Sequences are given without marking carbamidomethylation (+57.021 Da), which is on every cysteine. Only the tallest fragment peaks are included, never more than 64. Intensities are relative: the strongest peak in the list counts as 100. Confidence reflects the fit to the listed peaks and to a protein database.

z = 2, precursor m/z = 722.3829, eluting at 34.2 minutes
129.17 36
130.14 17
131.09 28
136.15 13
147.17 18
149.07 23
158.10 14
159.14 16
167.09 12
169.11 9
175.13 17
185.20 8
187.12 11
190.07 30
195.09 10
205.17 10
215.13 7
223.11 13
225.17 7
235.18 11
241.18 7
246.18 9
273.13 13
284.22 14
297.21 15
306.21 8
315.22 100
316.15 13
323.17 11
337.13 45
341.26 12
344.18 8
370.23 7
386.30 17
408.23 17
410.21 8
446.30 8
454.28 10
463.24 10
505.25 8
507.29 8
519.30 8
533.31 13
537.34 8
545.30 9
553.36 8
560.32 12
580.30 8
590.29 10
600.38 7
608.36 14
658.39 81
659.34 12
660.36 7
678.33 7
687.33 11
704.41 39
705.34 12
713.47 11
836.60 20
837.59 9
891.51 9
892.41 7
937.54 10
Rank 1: SQGPHTPWVLGHK (confident, 99%)
PTMs: none
Formula: C66H98N20O17
Precursor mass error: +6.5 ppm
Measured neutral mass: 1442.751 Da
Residues the ladder does not order: S1-G3, P7-W8
Matched peaks:
ion	m/z
y1-H2O	129.17
y7	836.60
y1	147.17
imm W	159.14
y2	284.22
b6	608.36
b3	273.13
y3	341.26
p-H2O^2	713.47
y3-H2O	323.17
b7-H2O	687.33
y4	454.28
y8	937.54
b6-H2O	590.29
y7 M+1	837.59
b8	891.51
b5	507.29
y5	553.36
a6	580.30
b8^2	446.30
b4	370.23

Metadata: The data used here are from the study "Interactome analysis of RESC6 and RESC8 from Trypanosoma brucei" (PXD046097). Taxonomy: Trypanosoma brucei. The sample: strain: procyclic form 29-13; material: mitochondrial extract; extract: streptavidin pulldown of biotinylated proteins; genotype: parental (no TurboID). Proteolytic enzyme: trypsin. Data were collected with HCD fragmentation on Orbitrap Fusion Lumos. Fragment tolerance: 0.5 m/z.